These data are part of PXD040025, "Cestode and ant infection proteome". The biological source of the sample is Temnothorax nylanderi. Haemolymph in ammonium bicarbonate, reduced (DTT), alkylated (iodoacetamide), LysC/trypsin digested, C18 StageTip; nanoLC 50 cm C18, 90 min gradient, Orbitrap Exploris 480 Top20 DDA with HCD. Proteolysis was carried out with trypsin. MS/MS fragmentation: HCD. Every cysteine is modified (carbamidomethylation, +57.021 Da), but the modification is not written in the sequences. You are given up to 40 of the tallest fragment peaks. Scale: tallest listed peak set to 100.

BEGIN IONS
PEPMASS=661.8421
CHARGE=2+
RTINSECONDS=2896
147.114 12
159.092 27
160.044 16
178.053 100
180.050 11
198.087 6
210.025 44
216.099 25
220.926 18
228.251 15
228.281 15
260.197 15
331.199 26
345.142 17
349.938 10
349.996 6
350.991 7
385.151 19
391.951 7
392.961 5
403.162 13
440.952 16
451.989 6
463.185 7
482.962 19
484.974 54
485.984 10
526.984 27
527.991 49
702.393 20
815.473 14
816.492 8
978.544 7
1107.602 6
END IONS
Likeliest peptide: TNEYIGWKPSK
Estimated confidence: firm
Modified residues: none | Theoretical neutral mass: 1321.6667 Da | Error: +2.3 ppm | Matched intensity: 24% | Bonds covered: 6 of 10 | Stretches of unproven order: T1-N2, G6-K8, P9-S10
Peaks accounted for: 147.11 is y1 | 159.09 is imm W | 198.09 is b2-18 | 216.10 is b2 | 331.20 is y3 | 345.14 is b3 | 702.39 is y6 | 815.47 is y7 | 978.54 is y8 | 1107.60 is y9